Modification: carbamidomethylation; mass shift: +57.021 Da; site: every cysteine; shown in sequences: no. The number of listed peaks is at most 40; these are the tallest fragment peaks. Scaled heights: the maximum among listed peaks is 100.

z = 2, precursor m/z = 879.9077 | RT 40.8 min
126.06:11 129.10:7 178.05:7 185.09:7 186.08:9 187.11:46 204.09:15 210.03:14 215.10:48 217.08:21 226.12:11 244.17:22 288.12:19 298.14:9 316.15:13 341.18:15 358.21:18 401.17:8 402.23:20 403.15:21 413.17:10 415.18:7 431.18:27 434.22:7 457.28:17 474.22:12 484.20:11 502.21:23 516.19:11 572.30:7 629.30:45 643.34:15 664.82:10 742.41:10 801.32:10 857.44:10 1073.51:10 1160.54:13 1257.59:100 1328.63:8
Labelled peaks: y2 +PK (244.17) | y3 +N (358.21) | y4 +V (457.28) | y5 +D (572.30) | y6 +A (643.34) | y7 +V (742.41) | y8 +D (857.44) | y10 +SE (1073.51) | y11 +S (1160.54) | y12 +P (1257.59) | y12^2+ (629.30) | y13 +A (1328.63) | y13^2+ (664.82) | b2 +DV (215.10) | b3 +T (316.15) | b4 +D (431.18) | b5 +A (502.21) | y1-H2O (129.10) | y3-NH3 (341.18) | b3-H2O (298.14) | b4-H2O (413.17) | b5-H2O (484.20) | a2 (187.11) | a5 (474.22) | internal-PS (185.09) | internal-TD (217.08) | internal-TDA (288.12) | internal-PSSE (401.17) | internal-EDVA (415.18) | internal-PSSED (516.19)
Match: DVTDAPSSEDVADVNPK (near certain, 99%)
Theoretical neutral mass: 1757.7956 Da
Error: +3.0 ppm
Bond coverage: 13 of 16
Organism: Porites lobata

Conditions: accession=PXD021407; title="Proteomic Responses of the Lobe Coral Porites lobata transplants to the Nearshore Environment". Sample origin: Porites lobata. Conditions of this sample: material: coral fragment; extract: host S9 post-mitochondrial protein fraction, tryptic digest. Enzyme: trypsin. Which instrument and fragmentation? Q Exactive and HCD.